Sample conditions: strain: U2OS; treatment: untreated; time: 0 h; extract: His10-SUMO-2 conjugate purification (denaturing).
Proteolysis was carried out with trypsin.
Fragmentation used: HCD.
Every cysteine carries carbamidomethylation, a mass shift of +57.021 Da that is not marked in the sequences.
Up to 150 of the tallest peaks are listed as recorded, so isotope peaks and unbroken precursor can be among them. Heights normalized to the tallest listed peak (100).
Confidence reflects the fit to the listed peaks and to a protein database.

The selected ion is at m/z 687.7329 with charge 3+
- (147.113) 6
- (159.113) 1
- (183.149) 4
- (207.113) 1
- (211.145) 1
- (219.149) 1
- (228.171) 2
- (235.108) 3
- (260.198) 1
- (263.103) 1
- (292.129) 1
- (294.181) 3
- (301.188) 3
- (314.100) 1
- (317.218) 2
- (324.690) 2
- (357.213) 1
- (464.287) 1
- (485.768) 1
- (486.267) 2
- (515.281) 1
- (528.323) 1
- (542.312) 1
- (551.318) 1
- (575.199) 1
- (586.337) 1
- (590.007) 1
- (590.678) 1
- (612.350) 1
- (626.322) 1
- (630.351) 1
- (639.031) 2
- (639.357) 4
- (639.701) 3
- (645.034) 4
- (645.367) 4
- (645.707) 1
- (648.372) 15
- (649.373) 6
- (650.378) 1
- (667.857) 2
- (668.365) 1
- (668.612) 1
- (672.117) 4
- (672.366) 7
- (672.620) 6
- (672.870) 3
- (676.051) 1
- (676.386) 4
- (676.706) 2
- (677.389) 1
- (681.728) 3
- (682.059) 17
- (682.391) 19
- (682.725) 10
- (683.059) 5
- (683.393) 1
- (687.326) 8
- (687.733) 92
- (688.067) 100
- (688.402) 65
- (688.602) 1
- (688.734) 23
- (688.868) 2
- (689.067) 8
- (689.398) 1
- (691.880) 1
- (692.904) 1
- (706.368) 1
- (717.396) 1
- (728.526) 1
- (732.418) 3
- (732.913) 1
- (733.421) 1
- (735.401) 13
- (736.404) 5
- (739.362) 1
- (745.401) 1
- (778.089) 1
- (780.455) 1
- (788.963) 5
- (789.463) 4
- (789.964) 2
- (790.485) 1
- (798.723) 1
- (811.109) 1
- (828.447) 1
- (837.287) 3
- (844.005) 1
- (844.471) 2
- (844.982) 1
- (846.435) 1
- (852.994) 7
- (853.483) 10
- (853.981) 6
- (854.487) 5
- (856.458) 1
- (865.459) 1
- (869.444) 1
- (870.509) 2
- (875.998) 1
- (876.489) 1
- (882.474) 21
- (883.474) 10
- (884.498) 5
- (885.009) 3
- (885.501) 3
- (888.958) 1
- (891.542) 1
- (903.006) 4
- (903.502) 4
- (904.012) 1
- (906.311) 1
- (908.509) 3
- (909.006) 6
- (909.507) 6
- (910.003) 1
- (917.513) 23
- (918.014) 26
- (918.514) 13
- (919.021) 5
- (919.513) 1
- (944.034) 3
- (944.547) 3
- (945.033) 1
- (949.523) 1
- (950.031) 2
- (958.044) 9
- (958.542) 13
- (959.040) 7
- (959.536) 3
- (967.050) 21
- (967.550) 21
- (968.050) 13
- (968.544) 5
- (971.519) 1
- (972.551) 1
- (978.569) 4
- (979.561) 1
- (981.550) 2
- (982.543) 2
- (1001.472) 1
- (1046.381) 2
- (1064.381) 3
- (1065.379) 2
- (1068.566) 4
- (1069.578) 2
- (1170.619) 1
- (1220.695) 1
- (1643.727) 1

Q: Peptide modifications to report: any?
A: No, none.

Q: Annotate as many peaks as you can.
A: 147.113 y1, 294.181 y2, 790.485 y6, 891.542 y7, 978.569 y8, 1220.695 y10, 732.418 y12²⁺, 788.963 y13²⁺, 852.994 y14²⁺, 917.513 y15²⁺, 967.050 y16²⁺, 645.034 y16³⁺, 228.171 b2, 357.213 b3, 485.768 b8²⁺, 542.312 b9²⁺, 692.904 b12²⁺, 884.498 b15²⁺, 958.044 b16²⁺, 780.455 y13-NH3²⁺, 844.471 y14-NH3²⁺, 908.509 y15-H2O²⁺, 909.006 y15-NH3²⁺, 958.542 y16-NH3²⁺, 211.145 b2-NH3, 875.998 b15-NH3²⁺, 949.523 b16-NH3²⁺, 681.728 precursor-H2O³⁺, 682.059 precursor-NH3³⁺, 687.733 precursor³⁺, 486.267 int(LSRE), 645.367 y16³⁺ isotope, 645.707 y16³⁺ 2nd isotope, 682.391 precursor-NH3³⁺ isotope, 682.725 precursor-NH3³⁺ 2nd isotope, 683.059 precursor-NH3³⁺ 3rd isotope, 688.067 precursor³⁺ isotope, 688.402 precursor³⁺ 2nd isotope, 688.734 precursor³⁺ 3rd isotope, 732.913 y12²⁺ isotope, 733.421 y12²⁺ 2nd isotope, 789.463 y13²⁺ isotope, 789.964 y13²⁺ 2nd isotope, 909.507 y15-NH3²⁺ isotope, 910.003 y15-NH3²⁺ 2nd isotope, 918.014 y15²⁺ isotope, 918.514 y15²⁺ 2nd isotope, 919.021 y15²⁺ 3rd isotope, 950.031 b16-NH3²⁺ isotope, 959.040 y16-NH3²⁺ isotope, 959.536 y16-NH3²⁺ 2nd isotope, 967.550 y16²⁺ isotope, 968.050 y16²⁺ 2nd isotope, 968.544 y16²⁺ 3rd isotope

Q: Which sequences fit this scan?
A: KVEQLSRELSTLRNLFK, 0.99